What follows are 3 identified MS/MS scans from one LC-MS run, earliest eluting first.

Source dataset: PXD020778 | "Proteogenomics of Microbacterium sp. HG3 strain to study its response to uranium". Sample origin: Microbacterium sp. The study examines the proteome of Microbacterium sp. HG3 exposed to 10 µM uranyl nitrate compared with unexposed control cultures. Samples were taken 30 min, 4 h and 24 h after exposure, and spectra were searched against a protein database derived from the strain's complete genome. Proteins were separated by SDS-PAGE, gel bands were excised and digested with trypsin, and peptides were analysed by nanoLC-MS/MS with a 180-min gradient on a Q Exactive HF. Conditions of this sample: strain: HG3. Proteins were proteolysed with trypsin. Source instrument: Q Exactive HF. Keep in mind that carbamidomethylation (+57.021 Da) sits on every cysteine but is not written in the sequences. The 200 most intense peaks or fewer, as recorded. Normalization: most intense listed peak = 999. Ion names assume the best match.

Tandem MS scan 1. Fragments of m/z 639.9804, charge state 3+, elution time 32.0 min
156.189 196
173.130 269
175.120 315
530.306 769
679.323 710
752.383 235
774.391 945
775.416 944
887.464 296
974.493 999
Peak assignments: y1+ 175.120; y4+ 530.306; y7+ 887.464; y8+ 974.493; b5+ 679.323; b6-CH4SO+ 752.383
Proposed peptides:
* M[Oxidation]REVFHQSLEDLQNR	probable

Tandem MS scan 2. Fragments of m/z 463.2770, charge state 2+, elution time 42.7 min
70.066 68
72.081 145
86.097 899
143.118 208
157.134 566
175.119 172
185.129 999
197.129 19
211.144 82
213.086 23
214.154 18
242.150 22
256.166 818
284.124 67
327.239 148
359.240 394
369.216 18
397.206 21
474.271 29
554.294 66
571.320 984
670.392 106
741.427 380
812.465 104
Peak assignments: y1+ 175.119; y3+ 359.240; y4+ 474.271; y5+ 571.320; y6+ 670.392; y7+ 741.427; y8+ 812.465; b2+ 185.129; b3+ 256.166; y5-NH3+ 554.294; a2+ 157.134; int VP 197.129; int PD 213.086; int AAV 242.150; int PDA 284.124; int PDAL 397.206; imm. P 70.066; imm. V 72.081; imm. L/I 86.097
Proposed peptides:
* LAAVPDALR	confident

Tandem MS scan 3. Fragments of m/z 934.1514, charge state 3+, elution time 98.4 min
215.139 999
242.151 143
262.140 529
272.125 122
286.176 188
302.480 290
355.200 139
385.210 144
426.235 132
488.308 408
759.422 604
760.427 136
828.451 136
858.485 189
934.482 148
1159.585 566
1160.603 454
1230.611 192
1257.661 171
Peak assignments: y2+ 262.140; y4+ 488.308; y7+ 759.422; y8+ 858.485; y11+ 1159.585; y12+ 1230.611; b2+ 215.139; b3+ 286.176; b13+ 1257.661; b4-H2O+ 355.200; b5-H2O+ 426.235; int AEA 272.125; int AVVD 385.210; y7+ 13C 760.427
Proposed peptides:
* TLASAVVDSKGEVLAEAGEDVGDVLIDK	probable